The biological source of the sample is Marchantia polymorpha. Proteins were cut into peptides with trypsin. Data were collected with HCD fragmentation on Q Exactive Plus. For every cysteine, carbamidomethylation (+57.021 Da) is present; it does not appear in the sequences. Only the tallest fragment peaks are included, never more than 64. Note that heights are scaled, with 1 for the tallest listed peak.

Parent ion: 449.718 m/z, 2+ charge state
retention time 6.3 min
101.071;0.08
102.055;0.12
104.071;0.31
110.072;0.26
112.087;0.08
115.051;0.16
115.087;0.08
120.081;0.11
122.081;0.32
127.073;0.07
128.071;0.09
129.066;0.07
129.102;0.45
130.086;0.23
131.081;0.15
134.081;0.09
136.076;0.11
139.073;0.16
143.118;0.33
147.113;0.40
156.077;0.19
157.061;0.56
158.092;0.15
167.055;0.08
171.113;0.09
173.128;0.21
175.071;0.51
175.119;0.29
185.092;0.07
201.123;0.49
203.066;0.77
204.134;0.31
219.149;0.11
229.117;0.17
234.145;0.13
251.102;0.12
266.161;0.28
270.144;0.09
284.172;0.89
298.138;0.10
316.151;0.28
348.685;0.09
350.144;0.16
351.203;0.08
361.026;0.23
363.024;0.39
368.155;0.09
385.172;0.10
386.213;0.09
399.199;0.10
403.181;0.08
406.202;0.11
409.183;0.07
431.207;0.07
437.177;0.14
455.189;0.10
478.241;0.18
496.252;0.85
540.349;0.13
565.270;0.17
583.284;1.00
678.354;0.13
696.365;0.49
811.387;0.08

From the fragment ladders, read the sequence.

A neutral mass of 897.421 Da follows from the precursor at m/z 449.718 with charge 2+.

From the C-terminus, the y series, with water plus one proton (19.018) as its origin:
y1 147.113: +128.095 = K
y2 284.172: +137.059 = H
y3 399.199: +115.027 = D
y4 496.252: +97.053 = P
y5 583.284: +87.032 = S
y6 696.365: +113.081 = L/I
y7 811.387: +115.022 = D
Gap between the last y ion and the whole peptide (MH+): 87.04 = S

Reading the b ions from the N-terminus, with a proton (1.007) as the start:
b2 203.066: +202.059 = a mass that would fit A + M, or D + S
b3 316.151: +113.085 = L/I
b4 403.181: +87.030 = S

Calculated mass 897.419 Da; matched peptide SDLSPDHK. Caveat: nothing in these steps tells L from I.

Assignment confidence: 0.99
Ion assignments: imm. H 110.072, y1-H2O 129.102, y1-NH3 130.086, y1 147.113, LS-CO internal 173.128, a2 175.071, SP internal 185.092, LS internal 201.123, b2 203.066, DL internal 229.117, y2-H2O 266.161, y2 284.172, b3-H2O 298.138, b3 316.151, y6²⁺ 348.685, PDH internal 350.144, b4-H2O 385.172, y3 399.199, b4 403.181, y7²⁺ 406.202, SPDH internal 437.177, y4-H2O 478.241, y4 496.252, y5-H2O 565.270, y5 583.284, y6-H2O 678.354, y6 696.365, y7 811.387